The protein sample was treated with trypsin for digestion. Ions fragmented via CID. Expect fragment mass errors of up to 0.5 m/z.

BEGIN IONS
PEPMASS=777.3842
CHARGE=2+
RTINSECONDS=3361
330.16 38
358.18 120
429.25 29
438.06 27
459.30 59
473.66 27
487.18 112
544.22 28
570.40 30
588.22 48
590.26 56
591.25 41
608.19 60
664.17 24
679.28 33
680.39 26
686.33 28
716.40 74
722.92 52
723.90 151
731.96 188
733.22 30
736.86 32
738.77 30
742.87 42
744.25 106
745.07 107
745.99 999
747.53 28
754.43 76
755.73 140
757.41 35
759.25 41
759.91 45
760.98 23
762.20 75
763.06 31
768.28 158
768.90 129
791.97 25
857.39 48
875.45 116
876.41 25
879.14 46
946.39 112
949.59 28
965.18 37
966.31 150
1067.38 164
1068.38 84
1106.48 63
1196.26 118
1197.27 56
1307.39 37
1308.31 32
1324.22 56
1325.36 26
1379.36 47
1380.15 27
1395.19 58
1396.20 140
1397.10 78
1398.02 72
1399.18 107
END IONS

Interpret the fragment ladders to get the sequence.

In neutral form, the 2+ precursor at m/z 777.3842 has a mass of 1552.754 Da.

Beginning at water plus a proton (19.018), read the y ions from the C-terminus:
y? 608.19: +589.17 = a gap that this step does not resolve
y? 679.28: +71.09 = A
y? 966.31: +287.03 = a gap consistent with M + R, or T + W
y? 1067.38: +101.07 = T
y? 1196.26: +128.88 = E
Step from the final y ion to the whole peptide (MH+): 357.50 = Q with the terminal +229.16

b series, read from the N-terminus, starting from a proton (1.007):
b1 358.18: +357.17 = Q with the terminal +229.16
b2 487.18: +129.00 = E
b3 588.22: +101.04 = T
b5 762.20: +173.98 = maybe S + S
b6 875.45: +113.25 = L/I
b7 946.39: +70.94 = A
b8 1106.48: +160.09 = C(+57.02)
The last b ion falls 429.27 short of MH+ minus water, which corresponds to a gap that this step does not resolve

These singly charged ions give only part of the sequence: [TMT6plex]-QET<173.98>LAC[Carbamidomethyl]<429.27>. L = Leu or Ile.

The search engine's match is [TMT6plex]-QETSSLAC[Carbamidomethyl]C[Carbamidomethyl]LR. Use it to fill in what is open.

173.98: SS, 174.064 by calculation
429.27: C[Carbamidomethyl]LR, 429.216 by calculation
Its calculated mass is 1552.754 Da, and the precursor gives 1552.754.

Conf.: 0.99
Peak identities:
330.16	a1
358.18	b1
459.30	a2
487.18	b2
588.22	b3
608.19	y4
679.28	y5
744.25	b5-H2O
762.20	b5
763.06	b5 13C
768.28	parent-H2O²⁺
857.39	b6-H2O
875.45	b6
876.41	b6 13C
946.39	b7
966.31	y8
1067.38	y9
1068.38	y9 13C
1106.48	b8
1196.26	y10
1197.27	y10 13C